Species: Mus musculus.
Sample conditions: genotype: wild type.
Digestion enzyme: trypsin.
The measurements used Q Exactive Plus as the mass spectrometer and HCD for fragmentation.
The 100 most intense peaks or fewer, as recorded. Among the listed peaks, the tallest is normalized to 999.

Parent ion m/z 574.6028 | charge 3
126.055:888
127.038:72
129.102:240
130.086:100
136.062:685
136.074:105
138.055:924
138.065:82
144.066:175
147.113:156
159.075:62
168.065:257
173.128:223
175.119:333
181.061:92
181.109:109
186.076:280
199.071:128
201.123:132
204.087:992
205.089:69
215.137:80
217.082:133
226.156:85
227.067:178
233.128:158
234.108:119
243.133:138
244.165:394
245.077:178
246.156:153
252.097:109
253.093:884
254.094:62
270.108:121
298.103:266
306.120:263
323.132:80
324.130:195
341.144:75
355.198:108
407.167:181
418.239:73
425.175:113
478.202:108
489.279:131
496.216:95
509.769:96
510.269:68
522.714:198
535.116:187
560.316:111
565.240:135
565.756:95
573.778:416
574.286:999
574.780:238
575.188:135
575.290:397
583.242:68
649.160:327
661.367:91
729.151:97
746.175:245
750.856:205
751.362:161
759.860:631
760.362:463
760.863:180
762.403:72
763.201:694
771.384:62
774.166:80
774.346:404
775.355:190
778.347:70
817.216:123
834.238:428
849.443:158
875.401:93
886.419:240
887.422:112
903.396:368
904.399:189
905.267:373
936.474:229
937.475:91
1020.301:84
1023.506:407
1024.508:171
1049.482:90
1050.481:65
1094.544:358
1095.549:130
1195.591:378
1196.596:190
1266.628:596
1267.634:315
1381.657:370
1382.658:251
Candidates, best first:
* HDATASSSTTAAATAR with O-linked sugar of composition HexNAc1 (+203.079 Da); the site is not settled - 0.90
Explained peaks: oxonium HexNAc = 204.09 | oxonium HexNAc fragment = 138.06 | b2 = 253.09 | Y0(2+) = 759.86 | y14 = 1266.63 | Y0(2+) M+1 = 760.36 | y11 = 1023.51 | y13 = 1195.59 | y15 = 1381.66 | y12 = 1094.54 | y1 = 175.12 | y14 M+1 = 1267.63 | oxonium HexNAc-H2O = 186.08 | b3-H2O = 306.12 | oxonium HexNAc-2H2O = 168.07 | y15 M+1 = 1382.66 | y10 = 936.47 | b3 = 324.13 | y13 M+1 = 1196.60 | b4-H2O = 407.17 | Y0(2+) M+2 = 760.86 | oxonium HexNAc fragment = 144.07 | y11 M+1 = 1024.51 | y9 = 849.44 | y2 = 246.16 | b6-H2O = 565.24 | y5 = 489.28 | y12 M+1 = 1095.55 | b4 = 425.18 | y6 = 560.32 | b5-H2O = 478.20 | b5 = 496.22 | y10 M+1 = 937.48 | y7 = 661.37 | y4 = 418.24 | y8 = 762.40 | oxonium HexNAc M+1 = 205.09 | b6 = 583.24 | int AS = 159.08 | b2 M+1 = 254.09